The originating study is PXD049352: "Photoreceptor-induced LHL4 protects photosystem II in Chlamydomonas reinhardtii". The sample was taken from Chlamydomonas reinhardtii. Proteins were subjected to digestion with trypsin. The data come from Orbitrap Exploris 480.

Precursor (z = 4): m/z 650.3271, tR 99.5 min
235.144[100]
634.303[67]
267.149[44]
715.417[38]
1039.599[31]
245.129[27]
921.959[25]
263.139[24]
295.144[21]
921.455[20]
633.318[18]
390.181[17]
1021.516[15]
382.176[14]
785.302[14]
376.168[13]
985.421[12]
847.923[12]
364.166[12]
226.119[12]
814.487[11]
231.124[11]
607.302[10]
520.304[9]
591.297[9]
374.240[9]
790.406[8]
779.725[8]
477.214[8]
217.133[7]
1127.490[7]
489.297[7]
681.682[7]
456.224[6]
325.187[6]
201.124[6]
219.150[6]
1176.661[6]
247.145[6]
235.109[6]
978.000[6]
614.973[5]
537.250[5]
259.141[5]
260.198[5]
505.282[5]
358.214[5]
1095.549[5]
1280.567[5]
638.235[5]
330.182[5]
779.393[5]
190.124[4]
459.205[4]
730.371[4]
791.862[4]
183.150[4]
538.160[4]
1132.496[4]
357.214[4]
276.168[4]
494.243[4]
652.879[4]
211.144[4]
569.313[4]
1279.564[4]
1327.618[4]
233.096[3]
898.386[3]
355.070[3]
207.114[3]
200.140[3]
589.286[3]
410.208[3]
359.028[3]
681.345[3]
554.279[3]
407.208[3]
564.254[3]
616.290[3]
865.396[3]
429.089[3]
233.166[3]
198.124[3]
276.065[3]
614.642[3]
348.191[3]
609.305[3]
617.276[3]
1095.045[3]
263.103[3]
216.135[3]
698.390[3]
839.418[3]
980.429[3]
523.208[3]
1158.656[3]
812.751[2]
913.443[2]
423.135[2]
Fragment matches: y2 = 260.198, y3 = 374.240, y4 = 505.282, y6 = 715.417, y6++ = 358.214, y7 = 814.487, y9 = 1039.599, y9++ = 520.304, y10 = 1176.661, y11++ = 652.879, y13++ = 790.406, y14++ = 847.923, y15++ = 921.455, y15+++ = 614.642, y16++ = 978.000, y17++ = 1021.516, y17+++ = 681.345, y18++ = 1095.045, y18+++ = 730.371, y19+++ = 779.393, b2 = 263.139, b3 = 410.208, y3-NH3 = 357.214, y6-NH3 = 698.390, y14-NH3++ = 839.418, b2-H2O = 245.129, a2 = 235.144, PL-CO internal = 183.150, PQ-CO internal = 198.124, SI internal = 201.124, FS-CO internal = 207.114, PL internal = 211.144, VF-CO internal = 219.150, PQ internal = 226.119, FS internal = 235.109, VF internal = 247.145, FD internal = 263.103, FF-CO internal = 267.149, DC[+57.0215] internal = 276.065, FF internal = 295.144, PQV internal = 325.187, FSI-H2O internal = 330.182, FSI internal = 348.191, FFS-H2O internal = 364.166, FFS internal = 382.176, FDC[+57.0215] internal = 423.135, FDC[+57.0215]D internal = 538.160, PLMNI internal = 569.313, y15+++ 13C = 614.973, y17+++ 13C = 681.682, y19+++ 13C = 779.725, y15++ 13C = 921.959, y18++ 13C = 1095.549
Peptide call: YVFFSIFDC[+57.0215]DKHPQVPLMNIK
Probability correct: 0.99
Mods: carbamidomethylation on C9
Error: -0.7 ppm
Explained intensity: 65%
Bond coverage: 15 of 20
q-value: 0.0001
Source protein: NmrA-like domain-containing protein (CHLRE_02g142146v5, A8JDK2)
Location: 157-177
Measured neutral mass: 2597.279 Da